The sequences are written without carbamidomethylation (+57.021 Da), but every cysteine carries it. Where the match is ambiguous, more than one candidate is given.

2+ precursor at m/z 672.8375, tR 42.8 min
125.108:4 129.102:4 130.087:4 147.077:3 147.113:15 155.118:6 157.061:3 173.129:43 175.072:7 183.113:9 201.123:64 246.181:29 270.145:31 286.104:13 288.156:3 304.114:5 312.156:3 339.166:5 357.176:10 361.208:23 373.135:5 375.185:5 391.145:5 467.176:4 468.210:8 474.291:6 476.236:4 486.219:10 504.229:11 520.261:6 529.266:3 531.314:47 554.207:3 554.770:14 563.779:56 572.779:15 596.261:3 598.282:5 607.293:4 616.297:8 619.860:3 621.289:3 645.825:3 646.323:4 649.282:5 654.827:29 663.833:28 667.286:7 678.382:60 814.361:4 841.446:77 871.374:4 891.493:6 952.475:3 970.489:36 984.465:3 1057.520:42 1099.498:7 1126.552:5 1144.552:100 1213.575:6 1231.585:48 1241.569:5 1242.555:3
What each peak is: 147.113 [y1]; 246.181 [y2]; 361.208 [y3]; 474.291 [y4]; 531.314 [y5]; 678.382 [y6]; 841.446 [y7]; 970.489 [y8]; 1057.520 [y9]; 529.266 [y9++]; 1144.552 [y10]; 572.779 [y10++]; 1231.585 [y11]; 616.297 [y11++]; 201.123 [b2]; 288.156 [b3]; 375.185 [b4]; 504.229 [b5]; 814.361 [b7]; 984.465 [b9]; 1099.498 [b10]; 129.102 [y1-H2O]; 130.087 [y1-NH3]; 952.475 [y8-H2O]; 520.261 [y9-H2O++]; 563.779 [y10-H2O++]; 1213.575 [y11-H2O]; 607.293 [y11-H2O++]; 183.113 [b2-H2O]; 270.145 [b3-H2O]; 357.176 [b4-H2O]; 486.219 [b5-H2O]; 649.282 [b6-H2O]; 173.129 [a2]; 476.236 [a5]; 663.833 [p-H2O++]; 147.077 [SS-CO internal]; 157.061 [SS-H2O internal]; 175.072 [SS internal]; 286.104 [SSE-H2O internal]; 304.114 [SSE internal]; 391.145 [SSSE internal]; 467.176 [SSEY internal]
Top candidate: LSSSEYFGLDVK
P(correct): 0.99
Mods: none; Molecular formula: C61H93N13O21; Precursor error: -0.3 ppm; Backbone bonds with an ion: 11 of 11; Neutral mass: 1343.660 Da

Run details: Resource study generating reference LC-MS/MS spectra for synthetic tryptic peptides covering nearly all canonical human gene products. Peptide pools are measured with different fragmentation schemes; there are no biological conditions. Sample details: run type: standard. The technique used to fragment the peptides was HCD. Source: synthetic peptides.